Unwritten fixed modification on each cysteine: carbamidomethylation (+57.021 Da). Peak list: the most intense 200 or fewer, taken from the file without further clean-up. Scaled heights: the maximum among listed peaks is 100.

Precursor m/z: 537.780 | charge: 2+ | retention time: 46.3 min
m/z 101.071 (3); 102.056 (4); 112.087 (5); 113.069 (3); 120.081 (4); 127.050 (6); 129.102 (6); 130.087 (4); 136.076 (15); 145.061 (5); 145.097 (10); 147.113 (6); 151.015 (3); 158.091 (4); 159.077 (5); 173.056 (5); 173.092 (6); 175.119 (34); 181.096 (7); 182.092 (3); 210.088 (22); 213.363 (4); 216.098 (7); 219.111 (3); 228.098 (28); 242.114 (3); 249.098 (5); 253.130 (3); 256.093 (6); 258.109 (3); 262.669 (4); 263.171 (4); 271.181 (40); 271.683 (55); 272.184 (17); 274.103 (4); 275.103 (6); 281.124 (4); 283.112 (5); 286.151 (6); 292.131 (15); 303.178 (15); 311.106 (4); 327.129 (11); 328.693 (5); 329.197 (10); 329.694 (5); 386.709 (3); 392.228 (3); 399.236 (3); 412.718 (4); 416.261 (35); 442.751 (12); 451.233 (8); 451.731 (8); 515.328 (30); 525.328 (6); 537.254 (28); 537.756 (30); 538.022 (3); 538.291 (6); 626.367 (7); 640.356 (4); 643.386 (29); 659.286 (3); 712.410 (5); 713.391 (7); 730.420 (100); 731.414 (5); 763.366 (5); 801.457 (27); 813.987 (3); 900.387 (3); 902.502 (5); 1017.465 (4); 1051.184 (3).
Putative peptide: (+27.99)-GSTASQVLQR
Posterior probability: 60%
Close rivals: GS(+27.99)TASQVLQR 25%; something unlisted 15%
Ion assignments under the best match: imm. Q at 101.071 | imm. R-17 at 112.087 | a2 at 145.061 | internal-TA-28 at 145.097 | y1-17 at 158.091 | internal-AS at 159.077 | b2 at 173.056 | internal-TA at 173.092 | y1 at 175.119 | internal-SQ at 216.098 | b3-18 at 256.093 | b3 at 274.103 | y2-17 at 286.151 | y2 at 303.178 | b4-18 at 327.129 | y7-18^2+ at 392.228 | y3-17 at 399.236 | y3 at 416.261 | y8-18^2+ at 442.751 | y4 at 515.328 | y5-17 at 626.367 | y5 at 643.386 | y6-18 at 712.410 | y6-17 at 713.391 | y6 at 730.420 | y7 at 801.457 | y8 at 902.502

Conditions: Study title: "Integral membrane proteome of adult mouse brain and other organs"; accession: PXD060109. The sample was prepared from Mus musculus. Experimental condition: genotype: wild type; material: spleen; extract: integral membrane fraction (carbonate-extracted); time: adult. Digestion of the proteins employed trypsin.